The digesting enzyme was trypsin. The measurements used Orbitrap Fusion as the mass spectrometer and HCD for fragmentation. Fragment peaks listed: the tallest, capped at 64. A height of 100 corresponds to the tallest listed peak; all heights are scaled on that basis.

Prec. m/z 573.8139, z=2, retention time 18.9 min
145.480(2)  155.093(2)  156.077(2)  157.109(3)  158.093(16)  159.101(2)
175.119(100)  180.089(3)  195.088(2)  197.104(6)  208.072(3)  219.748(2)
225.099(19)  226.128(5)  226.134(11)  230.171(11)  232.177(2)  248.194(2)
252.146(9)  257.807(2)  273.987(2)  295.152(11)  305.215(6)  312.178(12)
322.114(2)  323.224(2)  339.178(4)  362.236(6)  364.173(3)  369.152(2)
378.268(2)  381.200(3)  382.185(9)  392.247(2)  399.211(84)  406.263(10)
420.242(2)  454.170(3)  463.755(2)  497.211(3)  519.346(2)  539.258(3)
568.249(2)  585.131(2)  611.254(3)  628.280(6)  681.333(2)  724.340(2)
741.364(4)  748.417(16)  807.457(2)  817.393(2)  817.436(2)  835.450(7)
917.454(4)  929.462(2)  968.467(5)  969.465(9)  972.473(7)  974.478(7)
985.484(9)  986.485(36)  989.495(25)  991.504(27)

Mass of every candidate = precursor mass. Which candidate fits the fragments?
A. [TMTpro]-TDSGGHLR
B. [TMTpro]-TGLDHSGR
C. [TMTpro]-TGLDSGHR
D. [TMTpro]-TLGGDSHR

D

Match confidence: 95%
Marked peaks:
| m/z | ion |
|---|---|
| 175.119 | y1 |
| 399.211 | y3 |
| 225.099 | int SH |
| 748.417 | b5 |
| 158.093 | y1-NH3 |
| 312.178 | y2 |
| 295.152 | y2-NH3 |
| 406.263 | b1 |
| 382.185 | y3-NH3 |
| 835.450 | b6 |
| 305.215 | whole tag |
| 628.280 | y6 |
| 197.104 | int SH-CO |
| 741.364 | y7 |
| 497.211 | y4-NH3 |
| 157.109 | y1-H2O |
| 611.254 | y6-NH3 |
| 381.200 | y3-H2O |
| 724.340 | y7-NH3 |
| 378.268 | a1 |
| 817.436 | b6-H2O |
| 519.346 | b2 |
| 807.457 | a6 |